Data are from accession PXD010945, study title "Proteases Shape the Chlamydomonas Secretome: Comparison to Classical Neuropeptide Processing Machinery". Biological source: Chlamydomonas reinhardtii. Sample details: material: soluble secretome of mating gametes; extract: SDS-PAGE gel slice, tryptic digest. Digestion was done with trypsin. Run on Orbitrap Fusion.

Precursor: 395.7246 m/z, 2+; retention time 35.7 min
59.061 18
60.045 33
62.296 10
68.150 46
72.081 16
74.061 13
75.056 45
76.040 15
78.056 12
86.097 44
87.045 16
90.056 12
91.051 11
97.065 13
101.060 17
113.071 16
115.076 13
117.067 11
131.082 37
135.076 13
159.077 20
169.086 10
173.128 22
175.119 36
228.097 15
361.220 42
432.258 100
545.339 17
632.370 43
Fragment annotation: imm. S (60.045), imm. V (72.081), imm. T (74.061), imm. L/I (86.097), a2 (131.082), b2 (159.077), y1 (175.119), b3-H2O (228.097), y3 (361.220), y4 (432.258), y5 (545.339), y6 (632.370)
Peptide call: GTSLASVR, probability 99%
Mods: none | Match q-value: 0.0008 | Protein match: Pherophorin domain-containing protein (CHLRE_10g452250v5, A8I011) | Stretches of unproven order: G1-T2, S6-V7